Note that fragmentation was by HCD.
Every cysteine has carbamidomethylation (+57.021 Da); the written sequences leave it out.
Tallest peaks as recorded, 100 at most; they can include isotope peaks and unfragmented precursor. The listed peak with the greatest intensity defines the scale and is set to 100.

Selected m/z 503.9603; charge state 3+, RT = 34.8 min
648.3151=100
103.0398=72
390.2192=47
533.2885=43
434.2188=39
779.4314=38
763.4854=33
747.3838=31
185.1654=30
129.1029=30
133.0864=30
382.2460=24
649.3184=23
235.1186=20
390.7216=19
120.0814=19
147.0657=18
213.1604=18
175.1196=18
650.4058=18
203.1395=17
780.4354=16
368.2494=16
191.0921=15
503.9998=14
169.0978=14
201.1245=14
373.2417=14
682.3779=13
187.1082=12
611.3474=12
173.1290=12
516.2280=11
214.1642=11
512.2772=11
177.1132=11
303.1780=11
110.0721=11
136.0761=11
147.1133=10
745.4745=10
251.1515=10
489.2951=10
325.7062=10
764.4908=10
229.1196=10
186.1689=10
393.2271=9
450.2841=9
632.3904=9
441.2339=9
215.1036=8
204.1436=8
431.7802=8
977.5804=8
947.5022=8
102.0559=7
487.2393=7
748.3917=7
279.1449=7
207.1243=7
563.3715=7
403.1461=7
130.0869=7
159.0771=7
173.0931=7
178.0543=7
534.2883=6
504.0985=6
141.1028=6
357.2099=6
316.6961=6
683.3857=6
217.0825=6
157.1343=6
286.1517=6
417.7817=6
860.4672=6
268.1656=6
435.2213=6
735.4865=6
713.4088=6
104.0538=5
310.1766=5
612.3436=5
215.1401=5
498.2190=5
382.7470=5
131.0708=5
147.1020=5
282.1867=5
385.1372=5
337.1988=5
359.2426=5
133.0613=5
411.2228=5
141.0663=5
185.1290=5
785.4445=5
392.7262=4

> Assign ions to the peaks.
ion	m/z
y1	175.1196
y2	303.1780
y3	434.2188
y4	533.2885
y5	648.3151
y6	747.3838
y7	860.4672
y8	947.5022
b3	337.1988
b4	450.2841
b5	563.3715
b5^2+	282.1867
b6	650.4058
b6^2+	325.7062
b7	763.4854
b7^2+	382.2460
b8^2+	431.7802
b9	977.5804
b9^2+	489.2951
y2-NH3	286.1517
y12-H2O^2+	682.3779
b6-H2O	632.3904
b6-H2O^2+	316.6961
b7-H2O	745.4745
b7-H2O^2+	373.2417
a7	735.4865
Imm-M	104.0538
Imm-H	110.0721
b7^2+ iso1	382.7470
y3 iso1	435.2213
y4 iso1	534.2883
y5 iso1	649.3184
y6 iso1	748.3917
b7 iso1	764.4908

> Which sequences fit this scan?
#1 KAHLLSLVDVMQR: firm, 99%